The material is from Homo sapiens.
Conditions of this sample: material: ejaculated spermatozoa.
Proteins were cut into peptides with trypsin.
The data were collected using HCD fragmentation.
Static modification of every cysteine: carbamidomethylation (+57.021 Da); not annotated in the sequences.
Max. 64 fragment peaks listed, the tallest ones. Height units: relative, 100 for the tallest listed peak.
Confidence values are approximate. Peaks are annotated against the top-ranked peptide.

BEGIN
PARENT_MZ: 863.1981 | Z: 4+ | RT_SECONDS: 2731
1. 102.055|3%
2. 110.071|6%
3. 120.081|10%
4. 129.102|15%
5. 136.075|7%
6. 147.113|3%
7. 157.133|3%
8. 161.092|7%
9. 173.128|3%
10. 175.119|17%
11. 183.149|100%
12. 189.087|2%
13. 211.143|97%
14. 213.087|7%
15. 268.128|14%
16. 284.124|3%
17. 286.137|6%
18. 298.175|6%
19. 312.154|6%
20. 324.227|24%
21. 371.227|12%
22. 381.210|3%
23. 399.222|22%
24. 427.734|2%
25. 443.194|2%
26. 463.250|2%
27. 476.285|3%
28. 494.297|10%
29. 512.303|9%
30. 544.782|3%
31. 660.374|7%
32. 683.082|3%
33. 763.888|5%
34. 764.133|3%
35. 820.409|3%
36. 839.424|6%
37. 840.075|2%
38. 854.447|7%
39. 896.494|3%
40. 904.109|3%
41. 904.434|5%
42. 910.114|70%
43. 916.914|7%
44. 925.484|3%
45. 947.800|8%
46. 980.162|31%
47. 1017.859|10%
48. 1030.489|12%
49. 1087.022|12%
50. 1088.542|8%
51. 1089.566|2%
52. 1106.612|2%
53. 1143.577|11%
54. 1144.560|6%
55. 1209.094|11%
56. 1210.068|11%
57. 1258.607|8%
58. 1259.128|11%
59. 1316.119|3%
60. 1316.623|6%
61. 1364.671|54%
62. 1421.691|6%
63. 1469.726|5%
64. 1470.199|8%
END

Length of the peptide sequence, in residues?
32 residues long.

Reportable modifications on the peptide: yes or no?
None.

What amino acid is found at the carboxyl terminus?
R, arginine.

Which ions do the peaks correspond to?
175.119 y1+ | 660.374 y6+ | 854.447 y8+ | 427.734 y8++ | 925.484 y9+ | 463.250 y9++ | 1088.542 y10+ | 544.782 y10++ | 916.914 y17++ | 1030.489 y19++ | 1087.022 y20++ | 1143.577 y21++ | 1209.094 y22++ | 1258.607 y23++ | 839.424 y23+++ | 1316.119 y24++ | 1364.671 y25++ | 910.114 y25+++ | 947.800 y26+++ | 1469.726 y27++ | 980.162 y27+++ | 1017.859 y28+++ | 189.087 b2+ | 286.137 b3+ | 399.222 b4+ | 512.303 b5+ | 268.128 b3-H2O+ | 381.210 b4-H2O+ | 494.297 b5-H2O+ | 161.092 a2+ | 371.227 a4+ | 183.149 internal PI-CO | 211.143 internal PI | 213.087 internal PD | 298.175 internal SPI | 312.154 internal PDV | 324.227 internal PIL | 443.194 internal PDVM | 102.055 imm E | 110.071 imm H | 136.075 imm Y | 1316.623 y24++ M+1

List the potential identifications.
TSPILPLPDVMLLARPATGCEEYAGHGQATKR
Confidence: 99%

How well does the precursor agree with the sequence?
The calculated m/z is 863.1972, so the error is +1.1 ppm.